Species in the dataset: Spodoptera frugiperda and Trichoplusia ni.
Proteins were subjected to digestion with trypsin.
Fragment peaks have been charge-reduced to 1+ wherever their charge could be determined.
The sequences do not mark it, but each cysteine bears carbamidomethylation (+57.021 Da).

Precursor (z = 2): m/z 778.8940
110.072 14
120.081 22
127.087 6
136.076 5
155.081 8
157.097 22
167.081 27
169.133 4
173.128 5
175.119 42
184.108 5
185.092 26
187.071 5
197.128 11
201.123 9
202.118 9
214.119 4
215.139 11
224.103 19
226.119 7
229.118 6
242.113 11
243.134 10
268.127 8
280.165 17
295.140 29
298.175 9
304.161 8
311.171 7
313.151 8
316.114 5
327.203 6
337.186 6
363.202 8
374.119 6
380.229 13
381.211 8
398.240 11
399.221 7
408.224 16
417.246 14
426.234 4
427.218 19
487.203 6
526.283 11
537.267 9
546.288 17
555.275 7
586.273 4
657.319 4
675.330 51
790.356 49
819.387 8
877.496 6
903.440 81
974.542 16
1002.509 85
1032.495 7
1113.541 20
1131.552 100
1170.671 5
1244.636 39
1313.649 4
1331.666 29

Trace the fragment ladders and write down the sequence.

Precursor (2+) at m/z 778.8940: neutral mass 1555.773 Da.

From a start of water plus a proton (19.018), the y ions read from the C-terminal end:
y1 175.119: +156.101 = R
y2 304.161: +129.042 = E
y3 417.246: +113.085 = L/I
y4 546.288: +129.042 = E
y5 675.330: +129.042 = E
y6 790.356: +115.026 = D
y7 903.440: +113.084 = L/I
y8 1002.509: +99.069 = V
y9 1131.552: +129.043 = E
y10 1244.636: +113.084 = L/I
y11 1331.666: +87.030 = S
From the last y ion to the whole peptide (MH+): 225.11 = a gap, perhaps P + Q

b ions: N-terminus first, starting mass one proton (1.007):
b 226.119: +225.112 = a gap, perhaps P + Q
b 313.151: +87.032 = S
b 426.234: +113.083 = L/I
b 555.275: +129.041 = E

Partial sequence: [gap 225.112]SLEVLDEELER. L stands for leucine or isoleucine, which have the same mass.

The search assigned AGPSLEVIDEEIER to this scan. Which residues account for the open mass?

225.112 = AGP (calculated 225.111)
Total: 1555.773 Da calculated, 1555.773 Da from the precursor.

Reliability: 99%
Marked peaks: 127.087 = internal GP-CO | 155.081 = internal GP | 157.097 = internal PS-CO | 167.081 = internal PS-H2O | 173.128 = internal SL-CO | 175.119 = y_1 | 185.092 = internal PS | 201.123 = internal SL | 215.139 = internal LE-CO | 224.103 = internal GPS-H2O | 226.119 = b_3 | 229.118 = internal EV | 242.113 = internal GPS | 243.134 = internal LE | 280.165 = internal PSL-H2O | 295.140 = b_4-H2O | 298.175 = internal PSL | 304.161 = y_2 | 313.151 = b_4 | 374.119 = internal DEE | 398.240 = a_5 | 408.224 = b_5-H2O | 417.246 = y_3 | 426.234 = b_5 | 427.218 = internal PSLE | 487.203 = internal IDEE | 526.283 = internal PSLEV | 537.267 = b_6-H2O | 546.288 = y_4 | 555.275 = b_6 | 657.319 = y_5-H2O | 675.330 = y_5 | 790.356 = y_6 | 903.440 = y_7 | 1002.509 = y_8 | 1113.541 = y_9-H2O | 1131.552 = y_9 | 1244.636 = y_10 | 1313.649 = y_11-H2O | 1331.666 = y_11